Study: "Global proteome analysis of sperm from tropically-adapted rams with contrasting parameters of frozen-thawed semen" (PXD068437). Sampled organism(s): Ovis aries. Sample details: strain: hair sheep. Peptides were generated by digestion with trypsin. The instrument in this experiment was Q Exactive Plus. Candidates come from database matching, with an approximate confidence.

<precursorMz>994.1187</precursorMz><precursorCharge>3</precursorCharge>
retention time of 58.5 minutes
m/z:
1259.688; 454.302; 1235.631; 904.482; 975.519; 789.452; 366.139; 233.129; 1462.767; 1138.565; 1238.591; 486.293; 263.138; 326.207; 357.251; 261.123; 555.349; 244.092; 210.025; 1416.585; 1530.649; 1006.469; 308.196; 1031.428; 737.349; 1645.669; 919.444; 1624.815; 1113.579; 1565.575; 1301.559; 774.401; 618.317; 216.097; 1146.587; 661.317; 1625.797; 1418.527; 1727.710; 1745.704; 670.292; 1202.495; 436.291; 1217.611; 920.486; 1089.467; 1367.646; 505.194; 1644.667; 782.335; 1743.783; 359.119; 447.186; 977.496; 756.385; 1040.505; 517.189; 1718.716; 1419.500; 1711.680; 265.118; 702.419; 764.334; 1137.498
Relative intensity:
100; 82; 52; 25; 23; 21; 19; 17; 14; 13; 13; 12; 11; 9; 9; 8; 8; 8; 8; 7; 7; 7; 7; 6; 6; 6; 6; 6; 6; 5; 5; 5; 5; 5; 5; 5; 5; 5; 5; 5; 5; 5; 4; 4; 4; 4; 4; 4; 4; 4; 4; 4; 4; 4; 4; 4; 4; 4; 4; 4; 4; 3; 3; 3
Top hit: GTNEDMVFHGNVDNNTPYAN[Deamidated]SFTPPIK, probability 0.99
Elemental formula: C130H190N34O45S
Backbone bonds with an ion: 16 of 26
From protein: EGF like repeats and discoidin domains 3 (EDIL3, A0AC11CAJ0)
Protein positions: 264-290
Protein's organism: Ovis aries
Neutral mass: 2979.334 Da
Order not fixed by the main ion series: G1-D5, M6-H9, G10-N11, P25-K27
Identified fragments:
357.251	y3+
454.302	y4+
555.349	y5+
702.419	y6+
789.452	y7+
904.482	y8+
975.519	y9+
1138.565	y10+
1235.631	y11+
618.317	y11++
517.189	b5+
1031.428	b9+
1202.495	b11+
1301.559	b12+
1416.585	b13+
1530.649	b14+
1644.667	b15+
1745.704	b16+
436.291	y4-H2O+
1217.611	y11-H2O+
1727.710	b16-H2O+
216.097	internal-TN
233.129	internal-PY-CO
244.092	internal-NE
261.123	internal-PY
308.196	internal-PPI
359.119	internal-NED
447.186	internal-PYAN[Deamidated]
1645.669	b15+ iso1